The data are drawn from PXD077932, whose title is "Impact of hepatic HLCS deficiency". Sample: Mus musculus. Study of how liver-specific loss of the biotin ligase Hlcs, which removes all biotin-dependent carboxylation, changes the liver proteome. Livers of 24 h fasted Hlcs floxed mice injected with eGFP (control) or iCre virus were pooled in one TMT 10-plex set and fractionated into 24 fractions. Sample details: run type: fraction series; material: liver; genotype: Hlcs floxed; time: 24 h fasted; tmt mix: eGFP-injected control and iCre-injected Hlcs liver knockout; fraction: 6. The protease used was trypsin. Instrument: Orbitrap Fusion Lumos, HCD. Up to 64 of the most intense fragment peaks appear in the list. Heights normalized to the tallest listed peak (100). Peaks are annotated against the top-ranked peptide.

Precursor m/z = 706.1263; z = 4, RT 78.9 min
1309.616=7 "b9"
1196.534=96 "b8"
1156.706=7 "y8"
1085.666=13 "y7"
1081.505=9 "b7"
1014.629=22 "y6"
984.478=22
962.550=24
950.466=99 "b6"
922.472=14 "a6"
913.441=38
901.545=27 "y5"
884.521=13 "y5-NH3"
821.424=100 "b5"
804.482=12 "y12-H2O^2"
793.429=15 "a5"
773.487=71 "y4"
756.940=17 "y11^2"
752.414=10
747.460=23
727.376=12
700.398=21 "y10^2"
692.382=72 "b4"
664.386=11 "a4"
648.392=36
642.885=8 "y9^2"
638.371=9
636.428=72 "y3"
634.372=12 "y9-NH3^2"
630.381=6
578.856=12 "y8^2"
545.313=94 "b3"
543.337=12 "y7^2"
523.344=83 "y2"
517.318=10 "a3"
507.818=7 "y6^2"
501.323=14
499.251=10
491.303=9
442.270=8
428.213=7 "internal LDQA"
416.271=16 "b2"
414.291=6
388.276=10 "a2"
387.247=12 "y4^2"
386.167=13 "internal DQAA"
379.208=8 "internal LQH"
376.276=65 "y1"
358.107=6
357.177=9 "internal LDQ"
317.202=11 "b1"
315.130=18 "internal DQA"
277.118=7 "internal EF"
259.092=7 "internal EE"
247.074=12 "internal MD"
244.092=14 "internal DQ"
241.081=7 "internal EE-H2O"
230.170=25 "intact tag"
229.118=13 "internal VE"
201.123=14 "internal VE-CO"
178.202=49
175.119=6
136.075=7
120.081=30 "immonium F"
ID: [+229.1629]-SVEFEEMDILDQAALQHLFK[+229.1629], 99%
Precursor mass error: -0.4 ppm
Explained intensity: 81%
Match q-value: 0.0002
From protein: UDP-glucose 4-epimerase (Gale, Q8R059)
Protein positions: 58-77
Protein's organism: Mus musculus
Observed mass: 2820.476 Da